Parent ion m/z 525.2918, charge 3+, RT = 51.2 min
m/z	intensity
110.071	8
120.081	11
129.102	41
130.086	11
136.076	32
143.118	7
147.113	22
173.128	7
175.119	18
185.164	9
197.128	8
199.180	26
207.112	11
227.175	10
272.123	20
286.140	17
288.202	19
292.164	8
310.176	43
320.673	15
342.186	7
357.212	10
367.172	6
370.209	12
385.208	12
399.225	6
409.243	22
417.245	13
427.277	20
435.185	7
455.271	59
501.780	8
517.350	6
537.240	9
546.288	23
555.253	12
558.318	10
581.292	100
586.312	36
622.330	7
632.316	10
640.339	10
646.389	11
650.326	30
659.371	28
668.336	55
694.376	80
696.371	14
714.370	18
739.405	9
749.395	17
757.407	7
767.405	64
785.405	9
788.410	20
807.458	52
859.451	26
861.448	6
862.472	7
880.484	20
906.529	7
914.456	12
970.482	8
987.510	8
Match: ATGHSTLVLIGDVYK - 0.99
Modified residues: none
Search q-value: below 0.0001
From protein: Myomesin-1 (Myom1, Q62234)
Protein positions: 1307-1321
Species: Mus musculus
Residues whose order the peaks leave open: A1-H4, S5-T6, G11-D12
Peak identities: 147.113 [y1], 310.176 [y2], 409.243 [y3], 581.292 [y5], 694.376 [y6], 807.458 [y7], 906.529 [y8], 367.172 [b4], 555.253 [b6], 668.336 [b7], 767.405 [b8], 880.484 [b9], 129.102 [y1-H2O], 130.086 [y1-NH3], 292.164 [y2-H2O], 537.240 [b6-H2O], 650.326 [b7-H2O], 749.395 [b8-H2O], 862.472 [b9-H2O], 640.339 [a7], 739.405 [a8], 199.180 [int(LI-CO)], 227.175 [int(LI)], 272.123 [int(GDV)], 286.140 [int(IGD)], 385.208 [int(IGDV)], 399.225 [int(LIGD)], 435.185 [int(GDVY)], 110.071 [imm H], 136.076 [imm Y]
Further peaks fit a co-eluting peptide: RANLMQAEIEELR [z=3] - 175.119 [y1], 288.202 [y2], 342.186 [b3], 417.245 [y3], 455.271 [b4], 546.288 [y4], 586.312 [b5], 659.371 [y5], 714.370 [b6], 785.405 [b7], 788.410 [y6], 859.451 [y7], 914.456 [b8], 987.510 [y8]

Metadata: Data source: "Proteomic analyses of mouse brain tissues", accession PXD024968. organism=Mus musculus. Peptides were generated by digestion with trypsin. Precursors were fragmented using HCD; instrument: Q Exactive HF.